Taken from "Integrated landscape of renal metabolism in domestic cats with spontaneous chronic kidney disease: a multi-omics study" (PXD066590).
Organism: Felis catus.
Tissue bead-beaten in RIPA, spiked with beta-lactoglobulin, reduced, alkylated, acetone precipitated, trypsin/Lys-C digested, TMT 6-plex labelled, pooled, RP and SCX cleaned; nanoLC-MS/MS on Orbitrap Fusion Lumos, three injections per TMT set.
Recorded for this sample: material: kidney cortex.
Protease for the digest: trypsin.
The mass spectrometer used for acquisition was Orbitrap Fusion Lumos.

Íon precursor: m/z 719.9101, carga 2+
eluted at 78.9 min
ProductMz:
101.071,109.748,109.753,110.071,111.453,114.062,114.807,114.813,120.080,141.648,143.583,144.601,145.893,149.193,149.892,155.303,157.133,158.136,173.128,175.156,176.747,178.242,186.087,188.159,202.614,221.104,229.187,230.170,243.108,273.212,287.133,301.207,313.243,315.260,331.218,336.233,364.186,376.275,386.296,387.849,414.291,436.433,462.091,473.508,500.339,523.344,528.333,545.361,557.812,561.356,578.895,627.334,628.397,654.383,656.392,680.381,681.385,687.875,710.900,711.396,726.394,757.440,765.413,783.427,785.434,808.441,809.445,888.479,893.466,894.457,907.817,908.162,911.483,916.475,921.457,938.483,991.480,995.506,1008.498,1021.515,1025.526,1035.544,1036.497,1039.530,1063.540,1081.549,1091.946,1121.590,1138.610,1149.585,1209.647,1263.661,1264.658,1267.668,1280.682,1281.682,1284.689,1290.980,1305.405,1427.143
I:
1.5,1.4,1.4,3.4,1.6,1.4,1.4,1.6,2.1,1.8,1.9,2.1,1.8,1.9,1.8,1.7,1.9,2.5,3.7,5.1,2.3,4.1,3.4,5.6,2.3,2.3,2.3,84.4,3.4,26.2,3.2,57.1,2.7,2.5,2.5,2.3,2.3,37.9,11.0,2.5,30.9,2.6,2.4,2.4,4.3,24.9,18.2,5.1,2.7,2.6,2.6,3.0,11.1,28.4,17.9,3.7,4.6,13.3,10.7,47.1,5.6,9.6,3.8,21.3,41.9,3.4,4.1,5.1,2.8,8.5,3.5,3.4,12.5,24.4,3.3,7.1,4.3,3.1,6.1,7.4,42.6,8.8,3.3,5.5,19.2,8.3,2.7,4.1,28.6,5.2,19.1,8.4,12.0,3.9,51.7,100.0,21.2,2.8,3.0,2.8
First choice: [+229.1629]-AINQEMFK[+229.1629] (0.99)
Mods: a TMT 6/10/11-plex tag on the N-terminus and a TMT 6/10/11-plex tag on K8; Molecular formula: C59[13C]8H109N13[15N]2O17S; Precursor mass error: +0.1 ppm; Backbone bonds with an ion: 7 of 7; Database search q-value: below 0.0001; Source protein: Glycine N-acyltransferase-like protein (GLYAT, A0ABI7YFY7); Position in protein: 161-168; Taxon: Felis catus; Precursor neutral mass: 1437.806 Da
Marked peaks: 101.071 = imm. Q; 120.080 = imm. F; 230.170 = whole tag; 243.108 = int. NQ; 273.212 = a1; 301.207 = b1; 376.275 = y1; 386.296 = a2; 414.291 = b2; 500.339 = a3; 523.344 = y2; 528.333 = b3; 628.397 = a4; 654.383 = y3; 656.392 = b4; 710.900 = parent-H2O²⁺; 711.396 = parent-NH3²⁺; 757.440 = a5; 765.413 = y4-H2O; 783.427 = y4; 785.434 = b5; 888.479 = a6; 893.466 = y5-H2O; 894.457 = y5-NH3; 911.483 = y5; 916.475 = b6; 1008.498 = y6-NH3; 1025.526 = y6; 1035.544 = a7; 1063.540 = b7; 1121.590 = y7-NH3; 1138.610 = y7